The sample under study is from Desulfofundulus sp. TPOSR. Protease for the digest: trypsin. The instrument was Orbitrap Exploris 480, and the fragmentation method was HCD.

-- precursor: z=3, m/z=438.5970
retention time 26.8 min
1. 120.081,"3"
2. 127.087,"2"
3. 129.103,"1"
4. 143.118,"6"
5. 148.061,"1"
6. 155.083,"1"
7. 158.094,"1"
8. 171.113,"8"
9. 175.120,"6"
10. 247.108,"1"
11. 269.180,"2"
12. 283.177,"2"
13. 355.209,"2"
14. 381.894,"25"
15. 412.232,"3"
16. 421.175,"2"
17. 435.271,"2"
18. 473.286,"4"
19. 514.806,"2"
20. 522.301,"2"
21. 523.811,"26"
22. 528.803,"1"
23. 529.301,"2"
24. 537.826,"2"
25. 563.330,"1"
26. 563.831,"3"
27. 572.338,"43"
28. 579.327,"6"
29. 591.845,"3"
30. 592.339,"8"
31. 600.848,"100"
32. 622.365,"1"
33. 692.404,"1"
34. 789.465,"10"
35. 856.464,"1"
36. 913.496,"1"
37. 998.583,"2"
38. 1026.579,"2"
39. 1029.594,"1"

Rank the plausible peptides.
LGPTRPLGSFLR
Assignment confidence: 99%
Could also be: nothing close

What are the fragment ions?
Imm-F at 120.081, internal GP-CO at 127.087, a2+ at 143.118, internal GP at 155.083, y1-NH3+ at 158.094, b2+ at 171.113, y1+ at 175.120, internal PTR at 355.209, y10+++ at 381.894, internal GPTR at 412.232, y3+ at 435.271, y8++ at 473.286, y9-H2O++ at 514.806, y4+ at 522.301, y9++ at 523.811, y10-H2O++ at 563.330, y10-NH3++ at 563.831, y10++ at 572.338, y5+ at 579.327, y11-H2O++ at 591.845, y11-NH3++ at 592.339, y11++ at 600.848, b6+ at 622.365, y6+ at 692.404, y7+ at 789.465, a10+ at 998.583, b10+ at 1026.579, y9-NH3+ at 1029.594